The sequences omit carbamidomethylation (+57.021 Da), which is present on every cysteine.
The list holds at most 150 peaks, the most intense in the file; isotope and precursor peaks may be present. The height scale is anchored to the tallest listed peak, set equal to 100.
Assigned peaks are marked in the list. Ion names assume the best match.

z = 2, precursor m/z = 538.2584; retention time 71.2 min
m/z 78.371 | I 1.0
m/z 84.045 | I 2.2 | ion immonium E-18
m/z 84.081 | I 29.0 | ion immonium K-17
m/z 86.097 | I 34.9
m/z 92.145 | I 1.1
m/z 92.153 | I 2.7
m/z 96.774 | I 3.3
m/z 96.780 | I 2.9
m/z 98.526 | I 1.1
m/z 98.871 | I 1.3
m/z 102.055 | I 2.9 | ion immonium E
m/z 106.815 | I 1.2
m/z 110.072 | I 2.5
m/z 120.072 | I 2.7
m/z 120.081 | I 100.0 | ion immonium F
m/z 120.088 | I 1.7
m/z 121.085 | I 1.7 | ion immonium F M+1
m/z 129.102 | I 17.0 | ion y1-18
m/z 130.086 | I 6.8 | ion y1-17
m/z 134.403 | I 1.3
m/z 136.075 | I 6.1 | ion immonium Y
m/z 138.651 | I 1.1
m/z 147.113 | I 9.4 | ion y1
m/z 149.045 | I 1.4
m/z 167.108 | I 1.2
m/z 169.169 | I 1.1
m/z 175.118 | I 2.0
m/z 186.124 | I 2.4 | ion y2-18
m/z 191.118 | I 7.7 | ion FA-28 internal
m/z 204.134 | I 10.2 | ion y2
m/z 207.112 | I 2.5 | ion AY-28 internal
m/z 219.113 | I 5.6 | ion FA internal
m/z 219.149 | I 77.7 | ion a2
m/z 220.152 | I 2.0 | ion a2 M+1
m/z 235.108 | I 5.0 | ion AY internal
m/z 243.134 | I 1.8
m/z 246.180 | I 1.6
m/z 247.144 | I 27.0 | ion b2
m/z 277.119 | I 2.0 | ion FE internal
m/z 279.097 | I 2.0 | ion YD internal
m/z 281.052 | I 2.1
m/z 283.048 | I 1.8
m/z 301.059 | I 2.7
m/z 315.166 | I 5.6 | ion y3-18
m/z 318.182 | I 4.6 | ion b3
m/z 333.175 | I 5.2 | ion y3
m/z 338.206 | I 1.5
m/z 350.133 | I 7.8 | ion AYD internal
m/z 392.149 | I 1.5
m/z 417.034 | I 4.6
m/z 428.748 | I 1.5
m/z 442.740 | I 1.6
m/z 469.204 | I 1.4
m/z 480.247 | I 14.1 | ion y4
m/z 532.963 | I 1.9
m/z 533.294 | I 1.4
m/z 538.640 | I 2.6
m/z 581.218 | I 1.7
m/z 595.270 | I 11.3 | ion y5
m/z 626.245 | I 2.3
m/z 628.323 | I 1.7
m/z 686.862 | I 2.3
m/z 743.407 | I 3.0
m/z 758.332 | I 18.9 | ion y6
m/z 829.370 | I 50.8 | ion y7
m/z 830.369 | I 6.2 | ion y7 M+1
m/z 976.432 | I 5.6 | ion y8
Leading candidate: VFAYDFEGK
Chance of being right: 99%
Calculated monoisotopic mass: 1074.5022 Da
Mass error: +0.0 ppm
Explained intensity: 81%
Bond coverage: 8 of 8
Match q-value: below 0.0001
Observed mass: 1074.502 Da

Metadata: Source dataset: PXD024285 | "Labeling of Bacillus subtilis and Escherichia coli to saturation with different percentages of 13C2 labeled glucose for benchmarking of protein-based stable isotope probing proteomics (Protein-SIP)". The study's record names Escherichia coli and Bacillus subtilis subsp. subtilis 6051-HGW. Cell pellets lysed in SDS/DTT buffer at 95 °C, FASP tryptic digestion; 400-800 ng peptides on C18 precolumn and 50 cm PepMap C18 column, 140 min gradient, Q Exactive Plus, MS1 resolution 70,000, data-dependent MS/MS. Sample conditions: strain: ATCC 6051; material: cells; medium: Bacillus minimal medium with glucose; treatment: glucose-2-13C labeling; dose: 0% 13C2 glucose (natural abundance). The proteins were cleaved with trypsin. MS/MS on Q Exactive Plus, fragmentation by HCD.